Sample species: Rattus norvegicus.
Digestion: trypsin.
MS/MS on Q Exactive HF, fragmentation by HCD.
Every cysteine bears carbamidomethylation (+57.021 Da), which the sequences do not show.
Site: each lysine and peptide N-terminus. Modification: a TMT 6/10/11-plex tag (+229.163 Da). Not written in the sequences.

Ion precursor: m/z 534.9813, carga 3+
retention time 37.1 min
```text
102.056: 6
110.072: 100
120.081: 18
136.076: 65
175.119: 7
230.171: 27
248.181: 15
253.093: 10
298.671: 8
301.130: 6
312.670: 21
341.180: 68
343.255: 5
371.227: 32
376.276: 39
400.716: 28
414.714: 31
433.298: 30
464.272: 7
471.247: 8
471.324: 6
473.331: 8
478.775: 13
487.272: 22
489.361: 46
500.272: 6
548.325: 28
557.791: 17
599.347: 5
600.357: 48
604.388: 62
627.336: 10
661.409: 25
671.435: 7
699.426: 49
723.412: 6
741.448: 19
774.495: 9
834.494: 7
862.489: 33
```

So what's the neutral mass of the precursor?
It comes to 1601.922 Da, via (m/z − 1.00728) × 3.

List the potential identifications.
IGAEVYHN[Deamidated]LK
Confidence: confident

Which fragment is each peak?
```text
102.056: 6 Imm-E
110.072: 100 Imm-H
120.081: 18 ?
136.076: 65 Imm-Y
175.119: 7 ?
230.171: 27 intact tag
248.181: 15 ?
253.093: 10 int. HN[Deamidated]
298.671: 8 ?
301.130: 6 int. YH
312.670: 21 ?
341.180: 68 ?
343.255: 5 b1
371.227: 32 y4(2+)
376.276: 39 y1
400.716: 28 ?
414.714: 31 ?
433.298: 30 ?
464.272: 7 ?
471.247: 8 ?
471.324: 6 ?
473.331: 8 ?
478.775: 13 ?
487.272: 22 ?
489.361: 46 y2
500.272: 6 ?
548.325: 28 ?
557.791: 17 b8(2+)
599.347: 5 ?
600.357: 48 b4
604.388: 62 y3
627.336: 10 ?
661.409: 25 ?
671.435: 7 a5
699.426: 49 b5
723.412: 6 ?
741.448: 19 y4
774.495: 9 ?
834.494: 7 a6
862.489: 33 b6
```

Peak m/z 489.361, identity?
The peak at m/z 489.361 is y2: the last 2 residues (LK), charge 1+.

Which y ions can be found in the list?
y1, y2, y3 and y4.